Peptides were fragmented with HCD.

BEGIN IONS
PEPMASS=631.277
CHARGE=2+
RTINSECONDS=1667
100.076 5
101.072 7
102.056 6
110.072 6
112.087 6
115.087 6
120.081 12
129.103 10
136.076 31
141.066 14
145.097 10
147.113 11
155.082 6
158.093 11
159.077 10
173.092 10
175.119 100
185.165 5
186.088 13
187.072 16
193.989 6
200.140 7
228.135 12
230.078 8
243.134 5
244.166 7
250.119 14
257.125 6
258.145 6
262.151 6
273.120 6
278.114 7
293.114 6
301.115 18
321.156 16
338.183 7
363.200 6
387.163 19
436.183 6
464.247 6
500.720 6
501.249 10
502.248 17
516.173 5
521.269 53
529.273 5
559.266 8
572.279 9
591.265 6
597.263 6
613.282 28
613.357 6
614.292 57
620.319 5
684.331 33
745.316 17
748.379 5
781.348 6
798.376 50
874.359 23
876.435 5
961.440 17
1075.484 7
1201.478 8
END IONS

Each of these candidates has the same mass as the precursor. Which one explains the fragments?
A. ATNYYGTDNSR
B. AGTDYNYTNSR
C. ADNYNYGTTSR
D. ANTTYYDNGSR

Option C, ADNYNYGTTSR. The b and y ion matches total 3 for A, 2 for B, 11 for C and 4 for D.

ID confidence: confident
Fragment annotation: 112.09 [immonium R-NH3], 136.08 [immonium Y], 158.09 [y1-NH3], 159.08 [a2], 175.12 [y1], 187.07 [b2], 230.08 [int DN], 250.12 [int NY-CO], 262.15 [y2], 273.12 [a3], 278.11 [int NY], 301.12 [b3], 363.20 [y3], 436.18 [int NYGT], 464.25 [y4], 521.27 [y5], 684.33 [y6], 781.35 [y7-NH3], 798.38 [y7], 961.44 [y8], 1075.48 [y9]